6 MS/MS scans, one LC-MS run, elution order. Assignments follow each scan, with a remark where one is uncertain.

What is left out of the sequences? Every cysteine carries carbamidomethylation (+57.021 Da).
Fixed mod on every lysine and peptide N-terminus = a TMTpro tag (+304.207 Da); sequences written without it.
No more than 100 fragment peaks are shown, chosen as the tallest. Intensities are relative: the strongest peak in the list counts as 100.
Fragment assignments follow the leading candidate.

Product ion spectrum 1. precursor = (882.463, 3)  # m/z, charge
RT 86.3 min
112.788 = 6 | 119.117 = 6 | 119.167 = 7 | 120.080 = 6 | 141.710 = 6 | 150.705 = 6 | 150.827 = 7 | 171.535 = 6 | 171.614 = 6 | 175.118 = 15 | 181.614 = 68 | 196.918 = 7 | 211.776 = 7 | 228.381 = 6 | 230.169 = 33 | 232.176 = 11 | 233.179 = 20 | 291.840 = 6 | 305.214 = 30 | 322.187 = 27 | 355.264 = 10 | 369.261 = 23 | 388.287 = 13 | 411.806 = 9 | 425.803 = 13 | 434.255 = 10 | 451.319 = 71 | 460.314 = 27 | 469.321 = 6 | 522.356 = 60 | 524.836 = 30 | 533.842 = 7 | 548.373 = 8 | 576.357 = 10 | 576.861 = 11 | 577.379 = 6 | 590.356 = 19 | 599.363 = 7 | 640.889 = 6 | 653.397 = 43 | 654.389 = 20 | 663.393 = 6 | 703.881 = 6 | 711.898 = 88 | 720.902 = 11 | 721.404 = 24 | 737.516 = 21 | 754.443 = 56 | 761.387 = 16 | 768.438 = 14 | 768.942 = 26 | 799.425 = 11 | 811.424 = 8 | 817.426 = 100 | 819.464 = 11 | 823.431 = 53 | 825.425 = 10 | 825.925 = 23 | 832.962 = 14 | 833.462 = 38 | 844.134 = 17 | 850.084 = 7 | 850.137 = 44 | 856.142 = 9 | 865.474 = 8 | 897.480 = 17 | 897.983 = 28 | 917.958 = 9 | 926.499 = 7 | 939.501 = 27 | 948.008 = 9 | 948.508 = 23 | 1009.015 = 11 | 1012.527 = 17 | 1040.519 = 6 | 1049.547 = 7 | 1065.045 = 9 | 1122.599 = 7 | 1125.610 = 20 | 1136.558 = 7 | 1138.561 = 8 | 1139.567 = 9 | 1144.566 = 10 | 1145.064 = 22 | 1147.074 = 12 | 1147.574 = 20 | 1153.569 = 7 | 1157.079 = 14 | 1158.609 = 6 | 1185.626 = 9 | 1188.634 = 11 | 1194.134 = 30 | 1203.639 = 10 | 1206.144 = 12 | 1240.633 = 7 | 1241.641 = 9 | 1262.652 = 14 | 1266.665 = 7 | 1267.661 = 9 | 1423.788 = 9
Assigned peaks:
y1 +K	451.319
y2 +A	522.356
y3 +M	653.397
y4 +T	754.443
y6 +EE	1012.527
y7 +L	1125.610
y8 +D	1240.633
b1 +K	737.516
b1^2+	369.261
b2^2+ +L	425.803
b8^2+	817.426
y5-H2O	865.474
b3-H3PO4^2+	460.314
b4-H3PO4^2+	524.836
b5-H3PO4^2+	590.356
b6-H3PO4^2+	654.389
b7-H3PO4^2+	711.898
b8-H3PO4^2+	768.438
b9-H3PO4^2+	832.962
b10-H3PO4^2+	897.480
b11-H3PO4^2+	948.008
intact tag	305.214
b8-H3PO4^2+ isotope	768.942
b10-H3PO4^2+ isotope	897.983
y8 isotope	1241.641
Possible sequences:
  KLS[+79.9663]EMQDLEETMAK, confident
Molecular formula: C92[13C]21H193N20[15N]6O38PS2; Intensity explained: 44%; Backbone bonds with an ion: 9 of 13; Measured neutral mass: 2644.367 Da; Order taken from the database: S3-Q6

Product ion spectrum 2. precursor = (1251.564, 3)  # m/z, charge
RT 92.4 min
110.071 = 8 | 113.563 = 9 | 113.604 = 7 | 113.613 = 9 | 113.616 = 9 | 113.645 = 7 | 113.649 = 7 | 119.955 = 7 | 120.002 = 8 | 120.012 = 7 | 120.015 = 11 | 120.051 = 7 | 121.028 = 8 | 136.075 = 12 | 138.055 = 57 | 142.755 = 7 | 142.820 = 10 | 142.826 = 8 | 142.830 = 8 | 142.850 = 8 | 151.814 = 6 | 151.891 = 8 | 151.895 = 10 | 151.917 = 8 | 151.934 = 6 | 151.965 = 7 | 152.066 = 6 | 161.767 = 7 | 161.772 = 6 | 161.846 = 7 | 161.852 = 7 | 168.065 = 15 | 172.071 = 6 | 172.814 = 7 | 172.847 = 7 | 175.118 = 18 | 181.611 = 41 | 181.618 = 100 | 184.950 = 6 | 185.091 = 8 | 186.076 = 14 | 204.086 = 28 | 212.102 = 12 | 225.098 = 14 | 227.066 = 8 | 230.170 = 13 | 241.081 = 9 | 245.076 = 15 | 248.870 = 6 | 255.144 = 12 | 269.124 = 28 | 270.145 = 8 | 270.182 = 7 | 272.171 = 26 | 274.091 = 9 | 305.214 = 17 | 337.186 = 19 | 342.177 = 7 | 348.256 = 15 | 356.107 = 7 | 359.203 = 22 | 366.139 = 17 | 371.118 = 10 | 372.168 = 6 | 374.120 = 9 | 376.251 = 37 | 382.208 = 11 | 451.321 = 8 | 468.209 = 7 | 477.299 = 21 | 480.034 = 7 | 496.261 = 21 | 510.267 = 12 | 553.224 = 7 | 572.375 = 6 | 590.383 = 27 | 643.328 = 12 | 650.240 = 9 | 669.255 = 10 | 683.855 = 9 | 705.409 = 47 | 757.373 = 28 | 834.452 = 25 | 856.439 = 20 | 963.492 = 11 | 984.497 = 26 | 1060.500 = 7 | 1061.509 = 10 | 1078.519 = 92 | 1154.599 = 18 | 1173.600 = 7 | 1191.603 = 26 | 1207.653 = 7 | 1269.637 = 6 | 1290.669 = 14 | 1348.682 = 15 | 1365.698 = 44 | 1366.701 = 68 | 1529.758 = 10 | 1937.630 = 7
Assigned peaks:
y1 +R	175.118
y2 +P	272.171
y3 +S	359.203
y4 +H	496.261
y5 +F	643.328
y6 +N	757.373
y7 +V	856.439
y8 +Q	984.497
y10 +GL	1154.599
y12 +PN	1365.698
b1 +A	376.251
b2 +T	477.299
b3 +L	590.383
b4 +D	705.409
b5 +E	834.452
b6 +E	963.492
b7 +D	1078.519
b8 +L	1191.603
b9 +V	1290.669
y2-NH3	255.144
y3-NH3	342.177
y12-NH3	1348.682
b3-H2O	572.375
b7-H2O	1060.500
b8-H2O	1173.600
a1	348.256
int. NG	172.071
int. SP	185.091
int. PN	212.102
int. HS	225.098
int. DE-H2O	227.066
int. DE	245.076
int. PNG	269.124
int. DEE-H2O	356.107
int. FHS	372.168
int. DEE	374.120
int. PNGL	382.208
int. PNGLQ	510.267
imm H	110.071
imm Y	136.075
intact tag	305.214
y12 isotope	1366.701
Possible sequences:
  ATLDEEDLVDS[+79.9663]LS[+79.9663]EGDAYPNGLQVNFHSPR, tentative
  ATLDEEDLVDS[+79.9663]LSEGDAY[+79.9663]PNGLQVNFHSPR, doubtful
  ATLDEEDLVDSLS[+79.9663]EGDAY[+79.9663]PNGLQVNFHSPR, doubtful
Measured neutral mass: 3751.670 Da

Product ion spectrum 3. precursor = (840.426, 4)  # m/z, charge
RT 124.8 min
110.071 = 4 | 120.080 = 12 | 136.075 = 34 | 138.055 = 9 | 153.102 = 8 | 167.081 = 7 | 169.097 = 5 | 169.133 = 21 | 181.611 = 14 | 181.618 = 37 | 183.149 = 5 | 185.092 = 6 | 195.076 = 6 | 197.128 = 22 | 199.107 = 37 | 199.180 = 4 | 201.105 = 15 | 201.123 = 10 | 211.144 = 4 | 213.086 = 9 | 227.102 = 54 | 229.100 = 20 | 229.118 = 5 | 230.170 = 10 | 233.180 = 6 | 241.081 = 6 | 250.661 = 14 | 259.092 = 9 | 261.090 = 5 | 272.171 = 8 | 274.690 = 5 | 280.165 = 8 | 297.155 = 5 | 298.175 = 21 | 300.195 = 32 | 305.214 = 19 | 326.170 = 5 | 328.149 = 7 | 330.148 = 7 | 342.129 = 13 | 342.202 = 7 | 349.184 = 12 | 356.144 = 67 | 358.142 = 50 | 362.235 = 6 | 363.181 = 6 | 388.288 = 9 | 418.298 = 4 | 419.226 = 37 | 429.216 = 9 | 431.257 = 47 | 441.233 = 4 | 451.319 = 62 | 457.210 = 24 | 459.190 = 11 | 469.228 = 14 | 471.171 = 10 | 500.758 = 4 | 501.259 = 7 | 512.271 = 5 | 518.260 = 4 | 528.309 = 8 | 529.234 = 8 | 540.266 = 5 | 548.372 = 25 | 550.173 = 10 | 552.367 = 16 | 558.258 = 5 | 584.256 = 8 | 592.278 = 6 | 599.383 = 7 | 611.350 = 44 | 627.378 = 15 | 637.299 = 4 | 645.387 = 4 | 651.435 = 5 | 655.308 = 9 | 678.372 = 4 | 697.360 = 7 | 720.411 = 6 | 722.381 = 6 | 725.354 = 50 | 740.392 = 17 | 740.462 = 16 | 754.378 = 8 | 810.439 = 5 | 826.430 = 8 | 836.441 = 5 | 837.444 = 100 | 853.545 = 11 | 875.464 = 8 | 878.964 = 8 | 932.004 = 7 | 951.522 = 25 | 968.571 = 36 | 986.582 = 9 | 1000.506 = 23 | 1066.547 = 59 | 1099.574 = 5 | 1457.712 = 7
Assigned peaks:
y1 +K	451.319
y2 +C	611.350
y3 +E	740.392
y4 +P	837.444
y4^2+	419.226
y5 +Y	1000.506
y5^2+	500.758
y6 +V	1099.574
b1 +G	362.235
b2 +S[+79.9663]	529.234
b4 +PV	725.354
b6 +LL	951.522
b7 +D	1066.547
y3-H2O	722.381
b2-H3PO4	431.257
b3-H3PO4	528.309
b4-H3PO4	627.378
b5-H3PO4	740.462
b6-H3PO4	853.545
b7-H3PO4	968.571
a4	697.360
int. PVT-H2O	280.165
int. PVT	298.175
int. LDP	326.170
int. TPM	330.148
int. DPE	342.129
int. LLD	342.202
int. PEE	356.144
int. PME	358.142
int. VTPM	429.216
int. PMEV	457.210
int. TPME	459.190
int. PEEL	469.228
int. DPEE	471.171
int. PEELA	540.266
int. PVTPME	655.308
imm Y	136.075
intact tag	305.214
Possible sequences:
  GS[+79.9663]PVLLDPEELAPVTPMEVYPECK, confident
Molecular formula: C135[13C]14H239N28[15N]4O48PS2; Intensity explained: 58%; Backbone bonds with an ion: 11 of 23; Measured neutral mass: 3357.675 Da; Order taken from the database: P3-V4, P8-E18

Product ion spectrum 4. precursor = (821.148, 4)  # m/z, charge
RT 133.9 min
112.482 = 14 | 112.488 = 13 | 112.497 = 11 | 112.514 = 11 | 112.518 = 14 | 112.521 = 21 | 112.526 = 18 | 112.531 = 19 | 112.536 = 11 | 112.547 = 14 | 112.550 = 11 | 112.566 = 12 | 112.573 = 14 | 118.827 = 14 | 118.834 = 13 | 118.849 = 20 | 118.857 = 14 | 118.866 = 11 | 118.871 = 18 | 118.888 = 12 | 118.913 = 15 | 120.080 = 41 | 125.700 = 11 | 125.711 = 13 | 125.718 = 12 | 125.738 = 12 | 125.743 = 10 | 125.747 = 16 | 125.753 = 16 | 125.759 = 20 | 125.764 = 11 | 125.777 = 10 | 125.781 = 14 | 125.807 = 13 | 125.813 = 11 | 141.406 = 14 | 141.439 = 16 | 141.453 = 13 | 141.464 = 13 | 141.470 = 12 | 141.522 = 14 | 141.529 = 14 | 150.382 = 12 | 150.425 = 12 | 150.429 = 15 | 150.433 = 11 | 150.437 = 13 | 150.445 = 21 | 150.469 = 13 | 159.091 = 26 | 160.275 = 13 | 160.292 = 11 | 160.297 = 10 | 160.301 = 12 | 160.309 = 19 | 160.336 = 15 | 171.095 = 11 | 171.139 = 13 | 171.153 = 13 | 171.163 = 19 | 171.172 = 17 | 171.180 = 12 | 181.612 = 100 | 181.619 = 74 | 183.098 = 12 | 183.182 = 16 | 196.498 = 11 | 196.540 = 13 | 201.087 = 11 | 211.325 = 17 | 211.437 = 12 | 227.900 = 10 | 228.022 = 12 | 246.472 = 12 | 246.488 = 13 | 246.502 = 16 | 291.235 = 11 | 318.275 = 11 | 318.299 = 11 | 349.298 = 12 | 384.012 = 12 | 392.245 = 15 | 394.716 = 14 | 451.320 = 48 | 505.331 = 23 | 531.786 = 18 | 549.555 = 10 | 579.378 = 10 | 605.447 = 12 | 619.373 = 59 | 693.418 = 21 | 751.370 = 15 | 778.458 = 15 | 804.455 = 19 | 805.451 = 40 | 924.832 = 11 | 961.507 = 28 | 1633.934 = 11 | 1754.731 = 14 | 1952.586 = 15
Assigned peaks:
y1 +K	451.320
y2 +Q	579.378
y3 +N	693.418
b1 +S	392.245
b2 +L	505.331
b3 +N	619.373
b4 +W	805.451
y4-NH3	804.455
b6-H3PO4	961.507
imm F	120.080
imm W	159.091
Possible sequences:
  SLNWS[+79.9663]SFVDNTFAEEFTTQNQK, tentative
  SLNWSS[+79.9663]FVDNTFAEEFTTQNQK, doubtful
  SLNWSSFVDNTFAEEFT[+79.9663]TQNQK, doubtful
  SLNWSSFVDNT[+79.9663]FAEEFTTQNQK, doubtful
Measured neutral mass: 3280.563 Da

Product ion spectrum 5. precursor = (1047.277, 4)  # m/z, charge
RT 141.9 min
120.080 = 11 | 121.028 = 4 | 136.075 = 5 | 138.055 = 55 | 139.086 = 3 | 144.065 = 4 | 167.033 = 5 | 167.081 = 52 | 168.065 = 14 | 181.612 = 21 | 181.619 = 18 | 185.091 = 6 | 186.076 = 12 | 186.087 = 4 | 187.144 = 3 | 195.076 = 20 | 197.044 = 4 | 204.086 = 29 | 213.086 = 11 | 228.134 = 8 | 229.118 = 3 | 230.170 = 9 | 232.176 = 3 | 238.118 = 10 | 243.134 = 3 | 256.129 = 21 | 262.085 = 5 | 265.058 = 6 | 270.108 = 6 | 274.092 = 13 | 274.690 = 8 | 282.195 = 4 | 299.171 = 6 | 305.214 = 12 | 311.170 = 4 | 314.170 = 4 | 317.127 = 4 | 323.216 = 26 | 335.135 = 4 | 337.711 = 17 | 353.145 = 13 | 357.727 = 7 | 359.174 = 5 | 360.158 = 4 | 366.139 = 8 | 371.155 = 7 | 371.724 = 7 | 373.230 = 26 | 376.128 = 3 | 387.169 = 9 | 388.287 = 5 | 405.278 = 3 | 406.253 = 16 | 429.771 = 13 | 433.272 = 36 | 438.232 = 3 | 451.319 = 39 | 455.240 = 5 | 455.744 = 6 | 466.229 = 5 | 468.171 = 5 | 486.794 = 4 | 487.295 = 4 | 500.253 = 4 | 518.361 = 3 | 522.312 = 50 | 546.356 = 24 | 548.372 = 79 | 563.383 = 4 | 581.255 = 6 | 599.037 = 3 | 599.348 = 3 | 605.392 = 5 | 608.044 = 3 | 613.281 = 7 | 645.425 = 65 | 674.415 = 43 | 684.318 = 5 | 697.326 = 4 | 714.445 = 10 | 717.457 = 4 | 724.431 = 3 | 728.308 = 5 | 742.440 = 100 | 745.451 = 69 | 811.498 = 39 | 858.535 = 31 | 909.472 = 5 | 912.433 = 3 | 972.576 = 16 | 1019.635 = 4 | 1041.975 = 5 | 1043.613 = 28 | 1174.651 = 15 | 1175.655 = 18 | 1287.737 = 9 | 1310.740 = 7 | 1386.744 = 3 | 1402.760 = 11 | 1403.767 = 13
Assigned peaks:
y1 +K	451.319
y2 +P	548.372
y2^2+	274.690
y3 +P	645.425
y3^2+	323.216
y5 +PS[+79.9663]	909.472
y5^2+	455.240
b1 +Q	433.272
b2 +L	546.356
b3 +Q	674.415
b4 +A	745.451
b5 +I	858.535
b6 +N	972.576
b7 +A	1043.613
b8 +M	1174.651
b9 +I	1287.737
b10 +D	1402.760
y4-H3PO4	714.445
y4-H3PO4^2+	357.727
y5-H3PO4	811.498
y5-H3PO4^2+	406.253
y10-H3PO4	1310.740
a1	405.278
a2	518.361
a4	717.457
int. PS-H2O	167.081
int. PS	185.091
int. NA	186.087
int. DP	213.086
int. IN	228.134
int. ID	229.118
int. PSA-H2O	238.118
int. LE	243.134
int. PSA	256.129
int. NM[+15.9949]	262.085
int. PS[+79.9663]	265.058
int. PDG	270.108
int. AIN	299.171
int. LEA	314.170
int. NAM	317.127
int. MID	360.158
int. PDGT	371.155
int. NNM[+15.9949]	376.128
int. PSAM	387.169
int. PSAML	500.253
int. PDGTLE	613.281
imm F	120.080
intact tag	305.214
b8 isotope	1175.655
b10 isotope	1403.767
Possible sequences:
  QLQAINAMIDPDGTLEALNNM[+15.9949]GFPSAMLPS[+79.9663]PPK, leaning
  QLQAINAMIDPDGTLEALNNMGFPSAM[+15.9949]LPS[+79.9663]PPK, doubtful
Measured neutral mass: 4185.079 Da

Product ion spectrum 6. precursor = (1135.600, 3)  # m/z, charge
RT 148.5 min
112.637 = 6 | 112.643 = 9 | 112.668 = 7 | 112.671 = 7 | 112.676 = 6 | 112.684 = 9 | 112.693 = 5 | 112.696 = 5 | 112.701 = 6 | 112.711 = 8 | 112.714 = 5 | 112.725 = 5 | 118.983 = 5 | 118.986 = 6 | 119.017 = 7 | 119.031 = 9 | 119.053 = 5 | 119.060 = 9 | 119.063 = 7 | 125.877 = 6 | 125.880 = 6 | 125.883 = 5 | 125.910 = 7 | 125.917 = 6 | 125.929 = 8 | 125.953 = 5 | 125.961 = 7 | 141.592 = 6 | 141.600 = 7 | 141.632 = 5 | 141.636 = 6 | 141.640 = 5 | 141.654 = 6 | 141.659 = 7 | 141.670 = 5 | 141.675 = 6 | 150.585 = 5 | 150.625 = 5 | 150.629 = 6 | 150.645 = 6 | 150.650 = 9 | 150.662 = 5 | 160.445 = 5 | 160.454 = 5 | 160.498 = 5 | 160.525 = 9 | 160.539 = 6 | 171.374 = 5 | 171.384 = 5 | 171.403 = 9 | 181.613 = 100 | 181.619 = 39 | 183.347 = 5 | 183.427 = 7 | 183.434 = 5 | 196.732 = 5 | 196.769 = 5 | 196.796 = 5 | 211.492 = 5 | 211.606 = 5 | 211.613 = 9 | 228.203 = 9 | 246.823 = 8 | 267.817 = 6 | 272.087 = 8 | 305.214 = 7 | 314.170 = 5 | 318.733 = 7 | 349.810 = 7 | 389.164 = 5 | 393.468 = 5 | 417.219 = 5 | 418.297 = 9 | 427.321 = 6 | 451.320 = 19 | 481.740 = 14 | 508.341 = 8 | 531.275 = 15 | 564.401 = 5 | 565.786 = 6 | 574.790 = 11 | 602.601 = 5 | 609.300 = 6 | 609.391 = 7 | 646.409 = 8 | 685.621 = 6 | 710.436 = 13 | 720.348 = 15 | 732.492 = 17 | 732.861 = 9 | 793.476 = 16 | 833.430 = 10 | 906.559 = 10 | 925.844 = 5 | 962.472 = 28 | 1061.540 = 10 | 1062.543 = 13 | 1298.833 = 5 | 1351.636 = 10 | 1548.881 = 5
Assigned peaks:
y1 +K	451.320
y2 +G	508.341
y3 +T	609.391
y4 +T	710.436
b4	720.348
b5 +L	833.430
b6 +E	962.472
b7 +V	1061.540
intact tag	305.214
b7 isotope	1062.543
Possible sequences:
  NADDLEVSSDIIEAVAISSNSFITTGK, fairly confident
Molecular formula: C135[13C]14H244N32[15N]4O53; Intensity explained: 15%; Backbone bonds with an ion: 8 of 26; Measured neutral mass: 3403.778 Da; Order taken from the database: N1-D4, S8-I23

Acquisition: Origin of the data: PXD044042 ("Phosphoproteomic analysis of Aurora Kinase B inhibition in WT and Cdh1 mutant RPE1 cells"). Source organism: Homo sapiens. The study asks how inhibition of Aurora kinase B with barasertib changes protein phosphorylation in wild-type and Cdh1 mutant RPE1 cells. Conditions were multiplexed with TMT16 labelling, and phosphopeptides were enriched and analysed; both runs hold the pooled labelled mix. Urea lysis, reduction/alkylation, LysC/trypsin digestion, TMT16 labelling, pooling, Fe-NTA phosphopeptide enrichment, StageTip desalting; hrMS2 on Orbitrap Eclipse (flow-through fractionated by basic reverse phase for RTS-SPS-MS3). The protein sample was treated with trypsin for digestion. Run on Orbitrap Eclipse, fragmented with HCD.